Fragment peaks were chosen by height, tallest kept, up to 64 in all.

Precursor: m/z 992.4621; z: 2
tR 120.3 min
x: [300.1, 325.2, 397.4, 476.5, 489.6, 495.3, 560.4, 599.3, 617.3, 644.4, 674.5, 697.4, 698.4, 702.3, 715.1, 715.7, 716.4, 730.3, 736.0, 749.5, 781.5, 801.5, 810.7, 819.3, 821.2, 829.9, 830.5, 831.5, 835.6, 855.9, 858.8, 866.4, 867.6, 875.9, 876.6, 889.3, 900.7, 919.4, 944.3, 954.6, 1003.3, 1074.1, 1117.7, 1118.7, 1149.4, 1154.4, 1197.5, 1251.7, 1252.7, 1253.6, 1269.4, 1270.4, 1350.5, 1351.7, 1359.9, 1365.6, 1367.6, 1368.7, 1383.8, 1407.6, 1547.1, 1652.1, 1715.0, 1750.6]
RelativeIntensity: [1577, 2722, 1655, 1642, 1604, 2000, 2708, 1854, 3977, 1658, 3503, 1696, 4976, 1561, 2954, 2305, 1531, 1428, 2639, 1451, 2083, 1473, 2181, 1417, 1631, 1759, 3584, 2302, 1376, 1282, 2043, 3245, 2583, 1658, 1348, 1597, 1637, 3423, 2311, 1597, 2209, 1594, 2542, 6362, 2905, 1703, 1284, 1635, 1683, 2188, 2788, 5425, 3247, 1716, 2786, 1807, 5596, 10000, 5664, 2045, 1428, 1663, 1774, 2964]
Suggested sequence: LNINFIDTADSYGPEVSE [probable, 90%]
Monoisotopic mass: 1982.9109 Da
Backbone bonds with an ion: 5 of 17
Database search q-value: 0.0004
Source protein: Uncharacterized oxidoreductase C215.11c (SPBC215.11c, O94315)
Precursor neutral mass: 1982.910 Da
Explained peaks:
mz,ion
560.4,y5+
599.3,y6-H2O+
617.3,y6+
697.4,b6-H2O+
698.4,b6-NH3+
715.7,b6+
830.5,b7+
831.5,b7+ isotope
1117.7,b10+
1154.4,y11+
1251.7,y12-H2O+
1269.4,y12+
1367.6,b12+
1407.6,b13-NH3+

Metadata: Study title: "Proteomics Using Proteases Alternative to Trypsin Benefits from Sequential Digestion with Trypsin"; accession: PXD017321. Source organism: Schizosaccharomyces pombe OY26. Conditions of this sample: strain: oy26; material: whole cell lysate; extract: in-gel digest with GluC. The proteins were cleaved with Glu-C. Peptides were fragmented with CID and the spectra were recorded on LTQ Orbitrap Elite. Fragment m/z values are accurate only to about 0.5.